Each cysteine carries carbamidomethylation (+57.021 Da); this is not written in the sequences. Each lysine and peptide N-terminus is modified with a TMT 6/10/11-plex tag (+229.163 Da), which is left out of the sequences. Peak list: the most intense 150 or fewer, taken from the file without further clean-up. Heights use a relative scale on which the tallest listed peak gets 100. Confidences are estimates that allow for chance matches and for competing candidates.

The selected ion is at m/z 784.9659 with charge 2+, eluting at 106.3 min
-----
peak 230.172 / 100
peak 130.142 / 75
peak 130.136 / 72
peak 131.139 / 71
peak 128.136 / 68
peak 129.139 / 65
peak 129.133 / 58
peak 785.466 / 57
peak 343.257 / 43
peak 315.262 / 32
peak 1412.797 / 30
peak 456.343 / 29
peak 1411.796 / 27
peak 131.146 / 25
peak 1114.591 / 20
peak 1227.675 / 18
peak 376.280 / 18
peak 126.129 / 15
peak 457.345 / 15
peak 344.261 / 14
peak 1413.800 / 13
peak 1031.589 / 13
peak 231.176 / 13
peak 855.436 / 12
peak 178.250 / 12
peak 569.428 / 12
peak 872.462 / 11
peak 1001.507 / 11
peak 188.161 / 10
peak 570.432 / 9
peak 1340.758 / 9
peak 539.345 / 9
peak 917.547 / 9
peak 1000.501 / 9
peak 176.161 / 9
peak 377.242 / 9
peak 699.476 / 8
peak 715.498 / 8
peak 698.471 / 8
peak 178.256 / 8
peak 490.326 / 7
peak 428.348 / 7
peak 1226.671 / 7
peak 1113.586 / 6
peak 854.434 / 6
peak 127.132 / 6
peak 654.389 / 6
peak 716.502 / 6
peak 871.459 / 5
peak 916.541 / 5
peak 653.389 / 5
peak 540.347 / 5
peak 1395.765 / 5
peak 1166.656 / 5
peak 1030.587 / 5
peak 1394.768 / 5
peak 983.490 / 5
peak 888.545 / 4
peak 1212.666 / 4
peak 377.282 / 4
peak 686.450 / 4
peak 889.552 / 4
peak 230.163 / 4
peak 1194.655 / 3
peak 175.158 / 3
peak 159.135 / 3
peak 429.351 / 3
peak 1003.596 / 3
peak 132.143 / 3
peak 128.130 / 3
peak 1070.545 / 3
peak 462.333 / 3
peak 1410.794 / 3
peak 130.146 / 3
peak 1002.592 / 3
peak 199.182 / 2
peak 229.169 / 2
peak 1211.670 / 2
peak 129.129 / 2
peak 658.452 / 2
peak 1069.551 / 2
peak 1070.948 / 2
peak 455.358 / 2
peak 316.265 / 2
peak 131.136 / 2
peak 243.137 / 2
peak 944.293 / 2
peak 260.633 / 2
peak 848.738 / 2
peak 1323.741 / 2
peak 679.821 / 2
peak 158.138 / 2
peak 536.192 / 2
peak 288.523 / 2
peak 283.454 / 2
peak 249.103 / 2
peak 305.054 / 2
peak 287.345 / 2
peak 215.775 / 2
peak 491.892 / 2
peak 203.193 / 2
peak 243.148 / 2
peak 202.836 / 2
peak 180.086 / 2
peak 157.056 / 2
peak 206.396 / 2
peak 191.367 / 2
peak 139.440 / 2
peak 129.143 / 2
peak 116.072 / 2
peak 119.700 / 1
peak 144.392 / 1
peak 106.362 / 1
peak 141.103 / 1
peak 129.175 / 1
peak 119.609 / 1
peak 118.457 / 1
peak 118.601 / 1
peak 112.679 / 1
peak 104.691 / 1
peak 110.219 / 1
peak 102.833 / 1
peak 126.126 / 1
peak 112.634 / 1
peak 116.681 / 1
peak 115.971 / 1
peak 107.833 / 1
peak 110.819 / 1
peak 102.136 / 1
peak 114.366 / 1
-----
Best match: LLLEW[+31.9898]NYK
Estimated probability: 0.90
Theoretical neutral mass: 1567.9016 Da; Precursor mass error: +10.0 ppm; Share of listed intensity explained: 66%; Bond coverage: 7 of 7; Protein's organism: Desulfitobacterium hafniense; Observed mass: 1567.917 Da
Matched peaks: {"376.28": "y1", "539.35": "y2", "653.39": "y3", "871.46": "y4", "1000.50": "y5", "1113.59": "y6", "1226.67": "y7", "343.26": "b1", "456.34": "b2", "569.43": "b3", "698.47": "b4", "916.54": "b5", "1030.59": "b6", "854.43": "y4-NH3", "315.26": "a1", "428.35": "a2", "888.55": "a5", "1002.59": "a6", "230.17": "cleaved tag", "126.13": "reporter", "126.13": "reporter", "127.13": "reporter", "128.13": "reporter", "128.14": "reporter", "129.13": "reporter", "129.13": "reporter", "129.14": "reporter", "129.14": "reporter", "130.14": "reporter", "130.14": "reporter", "130.15": "reporter", "131.14": "reporter", "131.14": "reporter", "131.15": "reporter", "132.14": "reporter M+1", "231.18": "cleaved tag M+1", "316.27": "a1 M+1", "344.26": "b1 M+1", "377.28": "y1 M+1", "429.35": "a2 M+1", "457.35": "b2 M+1", "540.35": "y2 M+1", "570.43": "b3 M+1", "889.55": "a5 M+1", "1001.51": "y5 M+1", "1003.60": "a6 M+1"}

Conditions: The sample was obtained from Desulfitobacterium hafniense DCB-2. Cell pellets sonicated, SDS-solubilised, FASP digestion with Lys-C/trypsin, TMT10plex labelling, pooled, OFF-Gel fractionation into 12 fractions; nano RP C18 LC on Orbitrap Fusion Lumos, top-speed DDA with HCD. Digestion protease: trypsin. Note that the data were acquired on Orbitrap Fusion Lumos with HCD fragmentation.